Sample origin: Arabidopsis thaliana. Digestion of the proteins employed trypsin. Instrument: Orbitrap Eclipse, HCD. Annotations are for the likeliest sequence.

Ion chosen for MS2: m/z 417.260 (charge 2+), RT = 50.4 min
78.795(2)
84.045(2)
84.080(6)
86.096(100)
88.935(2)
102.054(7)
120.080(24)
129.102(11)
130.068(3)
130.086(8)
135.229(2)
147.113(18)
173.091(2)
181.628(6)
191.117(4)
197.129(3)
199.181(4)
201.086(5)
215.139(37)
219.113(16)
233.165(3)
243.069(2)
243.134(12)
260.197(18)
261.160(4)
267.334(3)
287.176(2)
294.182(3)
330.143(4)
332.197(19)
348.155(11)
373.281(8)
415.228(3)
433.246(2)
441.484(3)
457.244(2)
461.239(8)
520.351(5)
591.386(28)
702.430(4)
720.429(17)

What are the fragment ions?
147.11 y1, 260.20 y2, 373.28 y3, 520.35 y4, 591.39 y5, 720.43 y6, 243.13 b2, 461.24 b4, 129.10 y1-H2O, 130.09 y1-NH3, 215.14 a2, 433.25 a4, 173.09 int(EA-CO), 191.12 int(AF-CO), 201.09 int(EA), 219.11 int(AF), 233.17 int(FL-CO), 261.16 int(FL), 330.14 int(EAF-H2O), 332.20 int(AFL), 348.16 int(EAF), 84.05 imm E-H2O, 84.08 imm K-NH3, 86.10 imm L/I, 102.05 imm E, 120.08 imm F

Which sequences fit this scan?
LEAFLLK
Confidence: 98%

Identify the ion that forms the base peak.
m/z 86.096 is labelled imm L/I, which refers to the immonium ion of leucine or isoleucine.

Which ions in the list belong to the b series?
b2 and b4.

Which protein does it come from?
D-2-hydroxyglutarate dehydrogenase, mitochondrial (D2HGDH, O23240), residues 390 to 396 (not unique: other genes encoding it, 2).

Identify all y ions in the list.
y1, y2, y3, y4, y5 and y6.